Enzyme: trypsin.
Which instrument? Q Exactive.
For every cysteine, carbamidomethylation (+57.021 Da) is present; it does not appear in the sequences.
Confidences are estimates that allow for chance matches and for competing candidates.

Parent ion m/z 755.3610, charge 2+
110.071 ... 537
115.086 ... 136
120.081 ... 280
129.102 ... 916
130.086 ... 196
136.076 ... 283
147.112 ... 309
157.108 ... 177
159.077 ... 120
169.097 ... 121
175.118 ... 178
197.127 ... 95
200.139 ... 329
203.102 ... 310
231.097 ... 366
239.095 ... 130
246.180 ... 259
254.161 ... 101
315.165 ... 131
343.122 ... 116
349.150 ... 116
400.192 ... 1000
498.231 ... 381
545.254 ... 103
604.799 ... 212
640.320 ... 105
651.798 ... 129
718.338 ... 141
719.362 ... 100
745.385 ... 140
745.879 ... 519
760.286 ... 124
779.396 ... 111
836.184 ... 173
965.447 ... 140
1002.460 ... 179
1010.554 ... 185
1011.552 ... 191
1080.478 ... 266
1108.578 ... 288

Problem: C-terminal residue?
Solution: Lysine (K)

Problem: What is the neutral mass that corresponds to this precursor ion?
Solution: Computed: 1508.707 Da. Method: (m/z − 1.00728) × 2.

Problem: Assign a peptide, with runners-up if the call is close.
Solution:
#1 TEAKDWEQFEVK | secure

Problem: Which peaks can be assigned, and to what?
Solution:
m/z 120.081: immonium F
m/z 129.102: y1-H2O+
m/z 130.086: y1-NH3+
m/z 147.112: y1+
m/z 203.102: a2+
m/z 231.097: b2+
m/z 246.180: y2+
m/z 315.165: int AKD
m/z 545.254: b5+
m/z 604.799: y9++
m/z 640.320: y10++
m/z 779.396: y6+

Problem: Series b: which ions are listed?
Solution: b2 and b5.

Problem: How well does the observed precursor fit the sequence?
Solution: The computed m/z is 755.3646; the error is therefore -4.8 ppm.

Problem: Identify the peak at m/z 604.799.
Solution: The peak at m/z 604.799 is assigned to y9++, which represents the last 9 residues (KDWEQFEVK), charge 2+.

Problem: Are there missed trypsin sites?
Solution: 1 altogether: after K4.